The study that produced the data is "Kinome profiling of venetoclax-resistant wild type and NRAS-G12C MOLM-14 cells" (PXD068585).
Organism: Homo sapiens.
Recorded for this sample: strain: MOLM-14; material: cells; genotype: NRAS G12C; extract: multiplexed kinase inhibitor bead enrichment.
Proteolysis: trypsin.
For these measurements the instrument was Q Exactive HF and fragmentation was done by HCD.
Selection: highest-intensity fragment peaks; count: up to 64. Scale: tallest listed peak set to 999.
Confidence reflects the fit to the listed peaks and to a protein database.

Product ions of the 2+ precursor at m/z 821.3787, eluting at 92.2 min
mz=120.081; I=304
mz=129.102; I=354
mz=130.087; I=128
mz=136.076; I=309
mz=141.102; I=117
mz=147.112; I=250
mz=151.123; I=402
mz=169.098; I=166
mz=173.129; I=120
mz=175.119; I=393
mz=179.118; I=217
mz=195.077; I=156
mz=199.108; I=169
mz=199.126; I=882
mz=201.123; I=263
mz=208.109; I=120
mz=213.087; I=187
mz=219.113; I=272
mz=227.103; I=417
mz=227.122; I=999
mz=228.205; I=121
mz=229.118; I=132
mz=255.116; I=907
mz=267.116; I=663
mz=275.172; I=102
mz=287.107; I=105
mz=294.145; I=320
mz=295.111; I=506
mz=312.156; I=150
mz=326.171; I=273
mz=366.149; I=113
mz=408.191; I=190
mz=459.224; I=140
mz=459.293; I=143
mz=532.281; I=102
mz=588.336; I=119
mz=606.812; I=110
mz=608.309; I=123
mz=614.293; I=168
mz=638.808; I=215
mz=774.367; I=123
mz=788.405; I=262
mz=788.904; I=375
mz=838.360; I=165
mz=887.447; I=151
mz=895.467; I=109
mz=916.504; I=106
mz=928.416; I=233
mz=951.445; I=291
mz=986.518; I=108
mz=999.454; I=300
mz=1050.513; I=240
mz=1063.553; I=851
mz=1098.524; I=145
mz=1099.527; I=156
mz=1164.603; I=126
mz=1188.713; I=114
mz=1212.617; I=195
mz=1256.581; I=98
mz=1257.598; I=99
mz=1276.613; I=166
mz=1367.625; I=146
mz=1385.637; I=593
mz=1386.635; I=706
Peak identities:
* 147.11 = y(1)
* 294.15 = y(2)
* 408.19 = y(3)
* 608.31 = y(5)
* 838.36 = y(7)
* 951.45 = y(8)
* 1050.51 = y(9)
* 1276.61 = y(11)
* 638.81 = y(11)^2
* 295.11 = b(2)
* 366.15 = b(3)
* 129.10 = y(1)-18
* 130.09 = y(1)-17
* 774.37 = y(7)-64
* 887.45 = y(8)-64
* 986.52 = y(9)-64
* 1212.62 = y(11)-64
* 606.81 = y(11)-64^2
* 267.12 = a(2)
* 326.17 = int(PEV)
* 136.08 = immonium Y
Peptide call: YMAPEVLDDSINM[Oxidation]K (secure, 99%)
Mods: oxidation on M13
Chemical formula: C70H112N16O25S2
Intensity explained: 30%
Bond coverage: 9 of 13
From protein: TGF-beta receptor type-1 (TGFBR1, P36897)
Protein positions: 378-391
Order not fixed by the main ion series: Y1-M2, P4-E5, S10-I11